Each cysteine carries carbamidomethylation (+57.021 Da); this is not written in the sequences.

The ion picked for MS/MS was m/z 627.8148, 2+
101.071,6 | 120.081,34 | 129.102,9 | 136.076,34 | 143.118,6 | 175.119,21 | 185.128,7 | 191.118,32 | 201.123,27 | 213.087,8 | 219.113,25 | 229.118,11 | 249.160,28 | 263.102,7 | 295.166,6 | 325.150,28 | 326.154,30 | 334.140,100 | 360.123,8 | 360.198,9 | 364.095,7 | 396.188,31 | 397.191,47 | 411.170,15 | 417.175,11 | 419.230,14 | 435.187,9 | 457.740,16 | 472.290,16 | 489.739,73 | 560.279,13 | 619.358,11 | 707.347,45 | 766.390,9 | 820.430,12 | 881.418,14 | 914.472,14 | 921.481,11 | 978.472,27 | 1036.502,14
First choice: AFDTIFAEGQR
Confidence: strong, 90%
Monoisotopic mass: 1253.6041 Da
Mass error: +8.8 ppm
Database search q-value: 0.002
Specificity: one end was not made by the enzyme
Order not shown by the fragments: A1-F2, A7-E8, G9-Q10
Fragment annotation:
| m/z | ion |
|---|---|
| 101.071 | immonium Q |
| 120.081 | immonium F |
| 175.119 | y1 |
| 191.118 | a2 |
| 219.113 | b2 |
| 263.102 | int FD |
| 334.140 | b3 |
| 360.198 | y3 |
| 417.175 | b4-18 |
| 435.187 | b4 |
| 560.279 | y5 |
| 707.347 | y6 |
| 820.430 | y7 |
| 921.481 | y8 |
| 1036.502 | y9 |

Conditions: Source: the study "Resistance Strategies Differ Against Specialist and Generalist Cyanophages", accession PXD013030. Experimental condition: organism: Synechococcus; treatment: cyanophage infection. The protease used was trypsin. Peptides were fragmented with HCD and the spectra were recorded on Q Exactive.